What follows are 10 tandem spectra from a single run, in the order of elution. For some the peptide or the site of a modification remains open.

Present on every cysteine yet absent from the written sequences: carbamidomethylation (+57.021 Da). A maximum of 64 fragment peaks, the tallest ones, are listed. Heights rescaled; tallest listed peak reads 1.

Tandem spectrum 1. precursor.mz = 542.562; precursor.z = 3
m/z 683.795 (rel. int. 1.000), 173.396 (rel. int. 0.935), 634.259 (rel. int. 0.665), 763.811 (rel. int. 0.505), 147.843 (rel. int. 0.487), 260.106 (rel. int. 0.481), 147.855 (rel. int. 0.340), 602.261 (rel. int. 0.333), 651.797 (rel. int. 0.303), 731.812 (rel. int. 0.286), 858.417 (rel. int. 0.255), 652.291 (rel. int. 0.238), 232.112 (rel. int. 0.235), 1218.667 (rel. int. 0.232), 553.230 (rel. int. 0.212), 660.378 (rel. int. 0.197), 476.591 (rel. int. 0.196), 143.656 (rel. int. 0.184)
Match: VCVVAEHM(+15.99)CMSMR
Assignment confidence: speculative
Alternative assignments: VCVVAEHMCM(+15.99)SMR, speculative; VCVVAEHMCMSM(+15.99)R, speculative
Protein's organism: Ferrimicrobium acidiphilum; Measured neutral mass: 1624.664 Da
What each peak is (best match):
mz,ion
232.112,a2+
260.106,b2+
602.261,y10-CH4SO++
634.259,y10++
683.795,y11++
763.811,y12++

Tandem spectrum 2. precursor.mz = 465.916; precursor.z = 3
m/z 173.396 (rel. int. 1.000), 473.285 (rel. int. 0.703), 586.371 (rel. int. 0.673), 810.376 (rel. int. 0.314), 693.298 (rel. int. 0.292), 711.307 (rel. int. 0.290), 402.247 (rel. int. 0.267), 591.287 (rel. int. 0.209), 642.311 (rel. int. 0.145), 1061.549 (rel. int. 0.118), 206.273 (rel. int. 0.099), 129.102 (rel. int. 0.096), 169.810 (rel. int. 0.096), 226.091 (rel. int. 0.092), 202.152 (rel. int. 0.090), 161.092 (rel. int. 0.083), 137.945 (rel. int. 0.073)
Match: SNHEATAVLAINR
Assignment confidence: good
Protein's organism: Ferrimicrobium acidiphilum; Measured neutral mass: 1394.726 Da
What each peak is:
mz,ion
402.247,y3+
473.285,y4+
586.371,y5+
693.298,b7-H2O+
711.307,b7+
810.376,b8+

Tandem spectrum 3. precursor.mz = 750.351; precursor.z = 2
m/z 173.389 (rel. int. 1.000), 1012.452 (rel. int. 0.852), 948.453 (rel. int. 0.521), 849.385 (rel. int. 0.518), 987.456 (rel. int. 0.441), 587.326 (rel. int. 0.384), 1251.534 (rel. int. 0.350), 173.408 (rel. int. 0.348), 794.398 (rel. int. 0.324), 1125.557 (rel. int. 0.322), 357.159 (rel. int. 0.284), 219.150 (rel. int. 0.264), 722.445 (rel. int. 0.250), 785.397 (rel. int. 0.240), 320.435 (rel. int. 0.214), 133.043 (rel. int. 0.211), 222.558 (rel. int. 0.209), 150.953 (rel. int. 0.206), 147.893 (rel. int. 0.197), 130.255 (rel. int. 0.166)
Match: ITCLYM(+15.99)DANGAVR
Assignment confidence: good
Protein's organism: Ferrimicrobium acidiphilum; Measured neutral mass: 1498.687 Da
What each peak is:
mz,ion
133.043,imm. C(cam)
357.159,b3-H2O+
587.326,y6+
849.385,y8+
948.453,y9-CH4SO+
1012.452,y9+
1125.557,y10+

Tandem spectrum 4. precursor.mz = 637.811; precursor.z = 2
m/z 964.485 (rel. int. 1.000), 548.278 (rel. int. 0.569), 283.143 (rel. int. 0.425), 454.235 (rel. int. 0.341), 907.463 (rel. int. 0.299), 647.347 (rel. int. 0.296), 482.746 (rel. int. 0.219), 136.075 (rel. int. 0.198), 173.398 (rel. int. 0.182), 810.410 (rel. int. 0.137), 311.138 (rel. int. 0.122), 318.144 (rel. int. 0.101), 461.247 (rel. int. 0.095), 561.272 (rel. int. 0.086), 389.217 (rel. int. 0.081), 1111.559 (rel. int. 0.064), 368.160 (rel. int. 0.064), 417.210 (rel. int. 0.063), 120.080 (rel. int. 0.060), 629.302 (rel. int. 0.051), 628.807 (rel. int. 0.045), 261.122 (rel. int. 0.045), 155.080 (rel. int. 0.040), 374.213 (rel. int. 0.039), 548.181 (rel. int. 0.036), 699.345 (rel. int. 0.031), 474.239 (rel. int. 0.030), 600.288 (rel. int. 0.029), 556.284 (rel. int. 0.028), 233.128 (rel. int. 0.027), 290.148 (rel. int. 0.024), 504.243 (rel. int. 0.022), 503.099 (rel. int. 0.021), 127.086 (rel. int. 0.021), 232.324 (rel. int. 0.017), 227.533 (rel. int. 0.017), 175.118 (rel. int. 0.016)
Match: YFGPYVSSGAAR
Assignment confidence: firm
Protein's organism: Ferrimicrobium acidiphilum; Measured neutral mass: 1273.607 Da
What each peak is:
mz,ion
120.080,imm. F
127.086,int(GP-CO)
136.075,imm. Y
155.080,int(GP)
175.118,y1+
233.128,int(PY-CO)
261.122,int(PY)
283.143,a2+
311.138,b2+
318.144,int(GPY)
368.160,b3+
374.213,y4+
417.210,int(GPYV)
454.235,y9++
461.247,y5+
482.746,y10++
548.278,y6+
556.284,y11++
628.807,parent-H2O++
629.302,parent-NH3++
647.347,y7+
810.410,y8+
907.463,y9+
964.485,y10+
1111.559,y11+

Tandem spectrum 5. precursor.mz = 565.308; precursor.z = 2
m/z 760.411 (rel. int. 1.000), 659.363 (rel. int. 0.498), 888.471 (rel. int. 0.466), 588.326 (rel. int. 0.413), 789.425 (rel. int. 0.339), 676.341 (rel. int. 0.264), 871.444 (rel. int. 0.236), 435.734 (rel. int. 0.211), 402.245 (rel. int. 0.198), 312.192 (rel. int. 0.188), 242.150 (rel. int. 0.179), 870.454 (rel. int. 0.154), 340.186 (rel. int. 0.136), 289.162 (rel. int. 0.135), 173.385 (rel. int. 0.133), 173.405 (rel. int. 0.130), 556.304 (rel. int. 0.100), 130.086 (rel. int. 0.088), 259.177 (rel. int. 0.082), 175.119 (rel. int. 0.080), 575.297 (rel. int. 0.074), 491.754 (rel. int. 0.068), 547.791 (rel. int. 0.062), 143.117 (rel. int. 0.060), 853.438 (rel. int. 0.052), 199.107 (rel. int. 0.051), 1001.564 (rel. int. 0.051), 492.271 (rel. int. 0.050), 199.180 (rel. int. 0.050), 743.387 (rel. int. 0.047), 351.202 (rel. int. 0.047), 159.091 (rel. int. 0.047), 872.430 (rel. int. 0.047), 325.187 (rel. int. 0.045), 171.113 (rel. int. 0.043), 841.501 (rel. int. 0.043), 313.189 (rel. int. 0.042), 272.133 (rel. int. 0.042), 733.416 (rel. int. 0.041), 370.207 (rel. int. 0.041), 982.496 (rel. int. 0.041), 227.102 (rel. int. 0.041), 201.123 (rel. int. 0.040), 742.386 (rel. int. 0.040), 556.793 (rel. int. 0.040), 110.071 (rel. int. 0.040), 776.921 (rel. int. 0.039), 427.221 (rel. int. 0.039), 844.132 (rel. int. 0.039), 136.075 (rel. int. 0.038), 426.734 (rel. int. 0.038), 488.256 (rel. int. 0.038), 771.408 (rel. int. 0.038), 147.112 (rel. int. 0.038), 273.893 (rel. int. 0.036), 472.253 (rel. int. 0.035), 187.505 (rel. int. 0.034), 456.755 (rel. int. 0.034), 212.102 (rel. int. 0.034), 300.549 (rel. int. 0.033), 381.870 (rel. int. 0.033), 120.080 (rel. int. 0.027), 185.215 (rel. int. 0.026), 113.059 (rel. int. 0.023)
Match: AGLQTAWLNR
Assignment confidence: firm
Protein's organism: Ferrimicrobium acidiphilum; Measured neutral mass: 1128.601 Da
What each peak is:
mz,ion
143.117,int(GL-CO)
159.091,imm. W
171.113,int(GL)
175.119,y1+
242.150,b3+
272.133,y2-NH3+
289.162,y2+
370.207,b4+
402.245,y3+
435.734,y7-H2O++
472.253,int(TAWL)
492.271,y8-H2O++
556.304,parent-H2O++
556.793,parent-NH3++
588.326,y4+
659.363,y5+
743.387,y6-NH3+
760.411,y6+
870.454,y7-H2O+
871.444,y7-NH3+
888.471,y7+

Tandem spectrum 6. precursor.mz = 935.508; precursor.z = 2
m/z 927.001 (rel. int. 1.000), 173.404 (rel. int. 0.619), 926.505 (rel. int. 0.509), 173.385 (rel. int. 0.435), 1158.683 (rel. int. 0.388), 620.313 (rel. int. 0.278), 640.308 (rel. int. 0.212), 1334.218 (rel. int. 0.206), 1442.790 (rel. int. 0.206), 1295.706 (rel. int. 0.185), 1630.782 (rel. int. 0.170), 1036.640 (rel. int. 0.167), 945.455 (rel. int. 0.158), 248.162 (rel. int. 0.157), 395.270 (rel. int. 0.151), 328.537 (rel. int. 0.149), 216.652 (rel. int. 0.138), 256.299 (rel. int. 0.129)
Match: QAEVFHGAAEVTGIVLTK
Assignment confidence: tentative
Measured neutral mass: 1869.001 Da
What each peak is:
mz,ion
248.162,y2+
640.308,b13-H2O++
926.505,parent-H2O++
927.001,parent-NH3++
1158.683,y12+
1295.706,y13+
1442.790,y14+

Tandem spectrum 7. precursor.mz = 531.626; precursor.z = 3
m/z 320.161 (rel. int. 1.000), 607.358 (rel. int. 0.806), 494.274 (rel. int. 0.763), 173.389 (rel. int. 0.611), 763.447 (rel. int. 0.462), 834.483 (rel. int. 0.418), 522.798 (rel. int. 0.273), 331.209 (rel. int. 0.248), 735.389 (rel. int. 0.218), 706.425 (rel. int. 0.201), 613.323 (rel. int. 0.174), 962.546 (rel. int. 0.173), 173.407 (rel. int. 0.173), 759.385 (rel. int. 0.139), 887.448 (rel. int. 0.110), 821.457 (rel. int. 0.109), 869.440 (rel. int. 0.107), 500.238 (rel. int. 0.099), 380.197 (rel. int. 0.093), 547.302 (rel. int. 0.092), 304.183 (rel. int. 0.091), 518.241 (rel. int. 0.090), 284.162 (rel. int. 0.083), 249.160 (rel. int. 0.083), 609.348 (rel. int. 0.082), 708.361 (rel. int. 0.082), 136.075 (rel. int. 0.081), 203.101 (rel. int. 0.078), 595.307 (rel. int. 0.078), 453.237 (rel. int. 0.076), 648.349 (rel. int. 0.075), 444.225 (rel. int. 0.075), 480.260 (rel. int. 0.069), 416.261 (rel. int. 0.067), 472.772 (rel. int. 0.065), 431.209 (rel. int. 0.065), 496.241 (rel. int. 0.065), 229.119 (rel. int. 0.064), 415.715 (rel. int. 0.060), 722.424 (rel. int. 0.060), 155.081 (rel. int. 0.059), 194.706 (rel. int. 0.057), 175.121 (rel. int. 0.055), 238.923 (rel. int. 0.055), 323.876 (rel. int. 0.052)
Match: TTVESIQAGVLYGVR
Assignment confidence: firm
Protein's organism: Ferrimicrobium acidiphilum; Measured neutral mass: 1591.856 Da
What each peak is:
mz,ion
136.075,imm. Y
175.121,y1+
203.101,b2+
229.119,int(VE)
284.162,b3-H2O+
304.183,y5++
320.161,int(YGV)
331.209,y3+
431.209,b4+
494.274,y4+
500.238,b5-H2O+
518.241,b5+
607.358,y5+
613.323,b6-H2O+
706.425,y6+
759.385,b7+
763.447,y7+
834.483,y8+
869.440,b9-H2O+
887.448,b9+
962.546,y9+

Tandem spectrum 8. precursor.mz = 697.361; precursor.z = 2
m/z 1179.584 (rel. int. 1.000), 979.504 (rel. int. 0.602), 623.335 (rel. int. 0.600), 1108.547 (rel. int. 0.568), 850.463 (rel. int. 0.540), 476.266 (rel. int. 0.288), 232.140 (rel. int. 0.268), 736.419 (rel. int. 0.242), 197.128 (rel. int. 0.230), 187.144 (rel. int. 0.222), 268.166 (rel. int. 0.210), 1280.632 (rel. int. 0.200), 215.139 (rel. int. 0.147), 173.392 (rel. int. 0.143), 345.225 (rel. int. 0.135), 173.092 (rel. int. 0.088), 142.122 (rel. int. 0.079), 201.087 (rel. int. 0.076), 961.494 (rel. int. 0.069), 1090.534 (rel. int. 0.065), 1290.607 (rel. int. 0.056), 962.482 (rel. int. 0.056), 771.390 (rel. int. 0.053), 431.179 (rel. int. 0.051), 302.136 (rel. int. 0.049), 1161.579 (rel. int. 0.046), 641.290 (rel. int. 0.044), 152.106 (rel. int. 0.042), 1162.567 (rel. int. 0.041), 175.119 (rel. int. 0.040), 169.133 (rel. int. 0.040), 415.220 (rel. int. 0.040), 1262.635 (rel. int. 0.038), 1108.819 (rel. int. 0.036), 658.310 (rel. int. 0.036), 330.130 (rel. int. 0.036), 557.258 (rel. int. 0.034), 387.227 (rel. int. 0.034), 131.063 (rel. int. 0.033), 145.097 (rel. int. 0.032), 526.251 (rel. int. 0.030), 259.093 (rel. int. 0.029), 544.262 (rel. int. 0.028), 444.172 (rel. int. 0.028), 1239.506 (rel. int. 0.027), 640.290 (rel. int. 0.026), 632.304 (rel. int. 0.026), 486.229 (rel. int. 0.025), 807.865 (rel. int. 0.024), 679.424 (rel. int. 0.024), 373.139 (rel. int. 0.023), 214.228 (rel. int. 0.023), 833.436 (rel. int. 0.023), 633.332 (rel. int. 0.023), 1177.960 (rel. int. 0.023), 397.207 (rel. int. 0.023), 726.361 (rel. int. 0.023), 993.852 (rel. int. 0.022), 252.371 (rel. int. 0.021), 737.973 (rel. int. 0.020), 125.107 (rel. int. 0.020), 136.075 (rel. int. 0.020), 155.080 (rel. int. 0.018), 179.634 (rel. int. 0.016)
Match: LTAEENLFMIGR
Assignment confidence: firm
Protein's organism: Ferrimicrobium acidiphilum; Measured neutral mass: 1392.707 Da
What each peak is:
mz,ion
145.097,int(TA-CO)
155.080,int(TA-H2O)
173.092,int(TA)
175.119,y1+
187.144,a2+
197.128,b2-H2O+
201.087,int(AE)
215.139,b2+
232.140,y2+
259.093,int(EE)
268.166,b3-H2O+
302.136,int(TAE)
330.130,int(AEE)
345.225,y3+
387.227,a4+
397.207,b4-H2O+
415.220,b4+
431.179,int(TAEE)
444.172,int(AEEN)
476.266,y4+
526.251,b5-H2O+
544.262,b5+
623.335,y5+
632.304,y11-NH3++
640.290,b6-H2O+
658.310,b6+
736.419,y6+
771.390,b7+
833.436,y7-NH3+
850.463,y7+
961.494,y8-H2O+
962.482,y8-NH3+
979.504,y8+
1090.534,y9-H2O+
1108.547,y9+
1161.579,y10-H2O+
1179.584,y10+
1280.632,y11+

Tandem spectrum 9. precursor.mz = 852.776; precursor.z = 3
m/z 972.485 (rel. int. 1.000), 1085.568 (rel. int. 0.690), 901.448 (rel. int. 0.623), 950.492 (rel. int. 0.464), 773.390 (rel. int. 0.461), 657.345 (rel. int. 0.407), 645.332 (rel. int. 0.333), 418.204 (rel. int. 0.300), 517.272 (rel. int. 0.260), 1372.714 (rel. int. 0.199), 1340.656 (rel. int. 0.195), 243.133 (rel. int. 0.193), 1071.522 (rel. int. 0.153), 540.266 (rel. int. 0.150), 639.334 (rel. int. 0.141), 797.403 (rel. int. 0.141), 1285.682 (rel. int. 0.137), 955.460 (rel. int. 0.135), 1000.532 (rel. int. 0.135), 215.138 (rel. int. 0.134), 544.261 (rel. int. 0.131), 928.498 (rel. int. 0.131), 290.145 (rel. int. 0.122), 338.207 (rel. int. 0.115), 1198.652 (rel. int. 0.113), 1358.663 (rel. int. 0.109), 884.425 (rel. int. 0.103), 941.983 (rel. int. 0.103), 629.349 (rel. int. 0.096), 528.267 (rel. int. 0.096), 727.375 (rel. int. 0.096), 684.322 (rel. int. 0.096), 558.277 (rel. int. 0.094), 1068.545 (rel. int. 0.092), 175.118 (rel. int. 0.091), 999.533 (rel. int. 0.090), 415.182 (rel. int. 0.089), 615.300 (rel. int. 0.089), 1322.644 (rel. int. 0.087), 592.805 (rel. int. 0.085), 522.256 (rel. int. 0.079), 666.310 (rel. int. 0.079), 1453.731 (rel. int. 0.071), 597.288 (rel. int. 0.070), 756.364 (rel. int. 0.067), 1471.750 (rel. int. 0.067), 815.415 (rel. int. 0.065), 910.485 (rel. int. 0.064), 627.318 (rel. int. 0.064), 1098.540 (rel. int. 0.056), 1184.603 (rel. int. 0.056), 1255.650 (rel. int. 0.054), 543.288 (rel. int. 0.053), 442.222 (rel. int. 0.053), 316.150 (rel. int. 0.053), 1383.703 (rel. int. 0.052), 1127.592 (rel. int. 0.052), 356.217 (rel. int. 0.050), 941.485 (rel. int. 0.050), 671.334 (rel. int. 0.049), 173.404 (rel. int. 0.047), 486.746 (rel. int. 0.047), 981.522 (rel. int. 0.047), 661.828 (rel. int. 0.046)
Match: ELLSDVPTTDLSSILAQQQVQDR
Assignment confidence: firm
Protein's organism: Ferrimicrobium acidiphilum; Measured neutral mass: 2555.306 Da
What each peak is:
mz,ion
175.118,y1+
215.138,a2+
243.133,b2+
290.145,y2+
316.150,int(LSD)
338.207,b3-H2O+
356.217,b3+
415.182,int(PTTD)
418.204,y3+
442.222,y7-H2O++
486.746,y8++
517.272,y4+
528.267,int(PTTDL)
540.266,b5-H2O+
543.288,y9++
558.277,b5+
615.300,int(PTTDLS)
627.318,y5-H2O+
629.349,a6+
639.334,b6-H2O+
645.332,y5+
657.345,b6+
756.364,y6-NH3+
773.390,y6+
884.425,y7-NH3+
901.448,y7+
941.485,y17-H2O++
941.983,y17-NH3++
950.492,y17++
955.460,y8-NH3+
972.485,y8+
1068.545,y9-NH3+
1071.522,b10+
1085.568,y9+
1184.603,b11+
1198.652,y10+
1285.682,y11+
1340.656,b13-H2O+
1358.663,b13+
1372.714,y12+
1453.731,b14-H2O+
1471.750,b14+

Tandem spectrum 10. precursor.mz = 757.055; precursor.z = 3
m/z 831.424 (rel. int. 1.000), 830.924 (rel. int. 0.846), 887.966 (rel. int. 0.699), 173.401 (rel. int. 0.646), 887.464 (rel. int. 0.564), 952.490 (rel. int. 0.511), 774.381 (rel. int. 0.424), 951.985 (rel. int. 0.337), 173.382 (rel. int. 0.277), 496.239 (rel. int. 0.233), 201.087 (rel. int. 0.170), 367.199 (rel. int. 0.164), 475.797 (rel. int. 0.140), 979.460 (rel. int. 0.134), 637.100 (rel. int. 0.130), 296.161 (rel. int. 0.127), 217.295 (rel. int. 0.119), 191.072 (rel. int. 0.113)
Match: (-17.03)-QALAEIISQVEALDMDEVRR
Assignment confidence: good
Protein's organism: Ferrimicrobium acidiphilum; Measured neutral mass: 2268.143 Da
What each peak is:
mz,ion
201.087,int(AE)
296.161,b3+
367.199,b4+
496.239,b5+
774.381,y13++
830.924,y14++
831.424,y14++ isotope
887.464,y15++
887.966,y15++ isotope
951.985,y16++
952.490,y16++ isotope

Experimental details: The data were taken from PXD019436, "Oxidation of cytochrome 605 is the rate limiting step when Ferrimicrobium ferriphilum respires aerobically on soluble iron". Sample species: Ferrimicrobium acidiphilum DSM 19497. Recorded for this sample: run type: fraction series; strain: DSM 19497; material: cells; fraction: basic reverse phase fraction 11. Protein cleavage by trypsin. Setup: Orbitrap Fusion, HCD.